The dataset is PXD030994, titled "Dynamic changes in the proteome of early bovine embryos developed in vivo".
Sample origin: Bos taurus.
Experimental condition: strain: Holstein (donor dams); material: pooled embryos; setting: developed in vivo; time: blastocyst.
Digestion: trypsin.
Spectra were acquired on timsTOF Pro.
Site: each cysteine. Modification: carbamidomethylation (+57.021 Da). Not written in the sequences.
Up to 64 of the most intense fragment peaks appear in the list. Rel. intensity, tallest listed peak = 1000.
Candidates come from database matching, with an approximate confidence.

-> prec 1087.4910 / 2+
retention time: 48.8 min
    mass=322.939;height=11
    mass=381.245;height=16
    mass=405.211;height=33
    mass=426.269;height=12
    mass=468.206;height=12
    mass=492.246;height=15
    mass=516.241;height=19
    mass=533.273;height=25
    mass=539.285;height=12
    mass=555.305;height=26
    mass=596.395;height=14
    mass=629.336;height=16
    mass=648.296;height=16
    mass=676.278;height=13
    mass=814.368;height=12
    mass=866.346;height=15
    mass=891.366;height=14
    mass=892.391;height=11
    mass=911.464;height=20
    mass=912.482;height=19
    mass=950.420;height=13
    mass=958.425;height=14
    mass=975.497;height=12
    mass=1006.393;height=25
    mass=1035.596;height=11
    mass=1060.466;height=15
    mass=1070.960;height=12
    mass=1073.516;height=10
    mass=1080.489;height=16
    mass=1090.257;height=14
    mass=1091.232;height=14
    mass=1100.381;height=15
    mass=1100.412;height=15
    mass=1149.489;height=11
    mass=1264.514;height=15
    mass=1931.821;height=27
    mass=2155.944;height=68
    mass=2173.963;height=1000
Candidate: QLALEQLDEQDGDADQSNGK
Confidence in the match: fairly high, 90%
Other contenders: none
Modified residues: none
Molecular formula: C87H140N26O39
Monoisotopic mass: 2172.9771 Da
Backbone bonds with an ion: 7 of 19
Peak identities: y4+ 405.211 | y5+ +Q 533.273 | y6+ +D 648.296 | y9+ +GDA 891.366 | y10+ +D 1006.393 | b4+ 426.269 | b5+ +E 555.305 | y5-NH3+ 516.241 | y16-NH3++ 866.346 | y18-NH3++ 958.425 | p+ 2173.963